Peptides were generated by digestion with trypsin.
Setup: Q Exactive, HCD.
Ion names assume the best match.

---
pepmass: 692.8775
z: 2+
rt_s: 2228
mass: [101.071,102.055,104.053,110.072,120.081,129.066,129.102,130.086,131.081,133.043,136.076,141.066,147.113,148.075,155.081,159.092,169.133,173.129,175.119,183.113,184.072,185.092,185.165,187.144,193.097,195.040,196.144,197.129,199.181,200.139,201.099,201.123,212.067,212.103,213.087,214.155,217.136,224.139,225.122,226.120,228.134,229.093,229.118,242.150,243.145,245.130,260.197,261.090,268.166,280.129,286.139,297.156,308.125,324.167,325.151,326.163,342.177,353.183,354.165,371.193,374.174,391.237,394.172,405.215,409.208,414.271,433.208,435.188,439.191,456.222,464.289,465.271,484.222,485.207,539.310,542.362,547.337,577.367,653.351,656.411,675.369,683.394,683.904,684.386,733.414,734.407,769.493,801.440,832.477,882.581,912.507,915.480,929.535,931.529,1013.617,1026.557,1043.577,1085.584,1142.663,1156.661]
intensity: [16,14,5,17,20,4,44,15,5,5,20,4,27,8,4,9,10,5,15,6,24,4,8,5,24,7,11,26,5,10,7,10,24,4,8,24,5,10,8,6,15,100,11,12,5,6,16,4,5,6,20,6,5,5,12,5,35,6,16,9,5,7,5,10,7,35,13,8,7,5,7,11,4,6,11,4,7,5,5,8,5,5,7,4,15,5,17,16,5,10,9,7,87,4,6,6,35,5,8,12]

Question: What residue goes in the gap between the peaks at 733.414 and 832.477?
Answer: Here the gap is 99.063, a match for valine (V) with its residue mass of 99.068.

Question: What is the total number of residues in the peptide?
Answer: It has 11 residues.

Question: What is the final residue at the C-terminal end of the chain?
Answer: Lysine, symbol K.

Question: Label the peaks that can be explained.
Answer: 120.081 immonium F, 129.102 y1-H2O, 130.086 y1-NH3, 147.113 y1, 159.092 immonium W, 201.099 a2, 212.067 b2-NH3, 229.093 b2, 324.167 b3-H2O, 325.151 b3-NH3, 342.177 b3, 391.237 y3, 439.191 b4-NH3, 456.222 b4, 465.271 y7^2, 539.310 internal-PVWR, 547.337 y4, 733.414 y5, 832.477 y6, 912.507 y7-NH3, 929.535 y7, 1026.557 y8-NH3, 1043.577 y8, 1156.661 y9

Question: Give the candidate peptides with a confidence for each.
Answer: NNLNPVWRPFK (very strong)

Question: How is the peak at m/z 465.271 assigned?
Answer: That's y7^2 at m/z 465.271, in other words the last 7 residues (PVWRPFK), charge 2+.